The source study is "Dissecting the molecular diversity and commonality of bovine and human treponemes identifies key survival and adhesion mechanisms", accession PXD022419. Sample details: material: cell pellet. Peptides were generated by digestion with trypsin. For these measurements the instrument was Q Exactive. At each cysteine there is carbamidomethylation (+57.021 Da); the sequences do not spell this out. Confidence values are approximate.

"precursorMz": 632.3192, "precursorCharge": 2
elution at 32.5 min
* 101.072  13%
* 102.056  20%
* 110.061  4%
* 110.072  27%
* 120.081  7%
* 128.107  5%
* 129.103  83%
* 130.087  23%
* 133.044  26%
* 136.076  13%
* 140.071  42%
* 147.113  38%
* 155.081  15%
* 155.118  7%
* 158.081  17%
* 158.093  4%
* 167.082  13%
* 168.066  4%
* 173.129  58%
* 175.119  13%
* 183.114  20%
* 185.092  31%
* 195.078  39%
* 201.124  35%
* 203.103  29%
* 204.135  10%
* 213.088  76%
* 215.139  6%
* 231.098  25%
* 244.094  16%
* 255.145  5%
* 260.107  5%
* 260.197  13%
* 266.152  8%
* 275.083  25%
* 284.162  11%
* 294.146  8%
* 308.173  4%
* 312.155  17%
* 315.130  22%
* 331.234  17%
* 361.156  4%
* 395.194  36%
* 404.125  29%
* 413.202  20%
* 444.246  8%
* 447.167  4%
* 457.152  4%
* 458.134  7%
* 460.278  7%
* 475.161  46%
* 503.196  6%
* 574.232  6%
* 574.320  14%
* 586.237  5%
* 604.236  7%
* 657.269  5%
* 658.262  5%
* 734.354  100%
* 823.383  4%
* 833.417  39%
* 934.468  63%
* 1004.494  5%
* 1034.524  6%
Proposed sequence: ETVTVCNEALK
Confidence in the match: 0.99
Other candidates: none close
Modified residues: only the fixed ones
Error: +4.9 ppm
Share of listed intensity explained: 56%
Cleavages seen: 9 of 10
Observed mass: 1262.624 Da
Annotation:
* 101.072  13% <?>
* 102.056  20% <a1>
* 110.061  4% <?>
* 110.072  27% <?>
* 120.081  7% <?>
* 128.107  5% <?>
* 129.103  83% <y1-H2O>
* 130.087  23% <y1-NH3>
* 133.044  26% <imm C(cam)>
* 136.076  13% <?>
* 140.071  42% <?>
* 147.113  38% <y1>
* 155.081  15% <?>
* 155.118  7% <?>
* 158.081  17% <?>
* 158.093  4% <?>
* 167.082  13% <?>
* 168.066  4% <?>
* 173.129  58% <?>
* 175.119  13% <?>
* 183.114  20% <?>
* 185.092  31% <?>
* 195.078  39% <?>
* 201.124  35% <?>
* 203.103  29% <a2>
* 204.135  10% <?>
* 213.088  76% <b2-H2O>
* 215.139  6% <?>
* 231.098  25% <b2>
* 244.094  16% <?>
* 255.145  5% <?>
* 260.107  5% <?>
* 260.197  13% <y2>
* 266.152  8% <?>
* 275.083  25% <?>
* 284.162  11% <?>
* 294.146  8% <?>
* 308.173  4% <?>
* 312.155  17% <b3-H2O>
* 315.130  22% <internal NEA>
* 331.234  17% <y3>
* 361.156  4% <internal TVC>
* 395.194  36% <?>
* 404.125  29% <internal CNE>
* 413.202  20% <b4-H2O>
* 444.246  8% <?>
* 447.167  4% <?>
* 457.152  4% <?>
* 458.134  7% <?>
* 460.278  7% <y4>
* 475.161  46% <internal CNEA>
* 503.196  6% <internal VCNE>
* 574.232  6% <?>
* 574.320  14% <y5>
* 586.237  5% <?>
* 604.236  7% <?>
* 657.269  5% <?>
* 658.262  5% <?>
* 734.354  100% <y6>
* 823.383  4% <?>
* 833.417  39% <y7>
* 934.468  63% <y8>
* 1004.494  5% <?>
* 1034.524  6% <?>